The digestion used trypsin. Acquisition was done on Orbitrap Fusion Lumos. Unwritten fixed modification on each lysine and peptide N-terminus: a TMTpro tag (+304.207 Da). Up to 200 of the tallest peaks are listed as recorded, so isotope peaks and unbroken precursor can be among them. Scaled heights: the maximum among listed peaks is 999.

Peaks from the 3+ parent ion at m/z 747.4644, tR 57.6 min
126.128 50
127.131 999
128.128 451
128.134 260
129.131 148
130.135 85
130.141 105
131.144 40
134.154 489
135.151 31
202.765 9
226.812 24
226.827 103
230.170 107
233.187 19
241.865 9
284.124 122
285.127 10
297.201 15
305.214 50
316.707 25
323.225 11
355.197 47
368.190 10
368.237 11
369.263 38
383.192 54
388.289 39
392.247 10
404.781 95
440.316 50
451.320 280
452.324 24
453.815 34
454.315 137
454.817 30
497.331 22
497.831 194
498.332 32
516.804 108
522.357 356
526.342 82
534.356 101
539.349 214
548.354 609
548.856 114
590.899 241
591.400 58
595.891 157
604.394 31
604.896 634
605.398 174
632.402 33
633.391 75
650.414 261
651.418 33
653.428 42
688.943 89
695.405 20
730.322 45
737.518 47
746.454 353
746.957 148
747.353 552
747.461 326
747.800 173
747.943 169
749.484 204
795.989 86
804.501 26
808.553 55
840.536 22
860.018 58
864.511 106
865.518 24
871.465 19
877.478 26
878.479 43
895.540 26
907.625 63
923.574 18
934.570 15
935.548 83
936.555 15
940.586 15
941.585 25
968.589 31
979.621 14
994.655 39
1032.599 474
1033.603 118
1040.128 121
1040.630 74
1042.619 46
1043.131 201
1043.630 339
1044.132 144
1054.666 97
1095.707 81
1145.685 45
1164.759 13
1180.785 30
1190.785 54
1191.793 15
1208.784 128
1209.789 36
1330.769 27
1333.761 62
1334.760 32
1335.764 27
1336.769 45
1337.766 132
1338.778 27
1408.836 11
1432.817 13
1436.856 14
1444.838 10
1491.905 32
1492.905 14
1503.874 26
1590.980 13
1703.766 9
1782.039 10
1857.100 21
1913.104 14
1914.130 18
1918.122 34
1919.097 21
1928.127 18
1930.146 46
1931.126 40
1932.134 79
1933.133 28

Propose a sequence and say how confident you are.
KAVSTLPADVQAK (prob. 0.99)

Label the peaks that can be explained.
y1 +K (451.320) | y2 +A (522.357) | y3 +Q (650.414) | y4 +V (749.484) | y5 +D (864.511) | y6 +A (935.548) | y7 +P (1032.599) | y7(2+) (516.804) | y8 +L (1145.685) | y10 +ST (1333.761) | y12 +AV (1503.874) | b1 +K (737.518) | b1(2+) (369.263) | b2 +A (808.553) | b2(2+) (404.781) | b3 +V (907.625) | b3(2+) (454.315) | b4 +S (994.655) | b4(2+) (497.831) | b5 +T (1095.707) | b5(2+) (548.354) | b6 +L (1208.784) | b6(2+) (604.896) | b7(2+) +P (653.428) | b8(2+) +A (688.943) | b9 +D (1491.905) | b10 +V (1590.980) | b10(2+) (795.989) | b11(2+) +Q (860.018) | b12(2+) +A (895.540) | y3-18 (632.402) | y3-17 (633.391) | b5-18(2+) (539.349) | b6-18 (1190.785) | b6-18(2+) (595.891) | a6 (1180.785) | parent(3+) (747.461) | PAD internal (284.124) | PADV internal (383.192) | tag ion (305.214) | reporter ion (126.128) | reporter ion (127.131) | reporter ion (128.128) | reporter ion (128.134) | reporter ion (129.131) | reporter ion (130.135) | reporter ion (130.141) | reporter ion (131.144) | reporter ion (134.154) | reporter ion (135.151) | PAD internal+i (285.127) | y1+i (452.324) | b3(2+)+i (454.817) | b4(2+)+i (498.332) | b5(2+)+i (548.856) | b6(2+)+i (605.398) | y3+i (651.418) | parent(3+)+i (747.800) | y5+i (865.518) | y6+i (936.555) | y7+i (1033.603) | b6-18+i (1191.793) | b6+i (1209.789) | y10+i (1334.760) | y10+2i (1335.764) | b9+i (1492.905)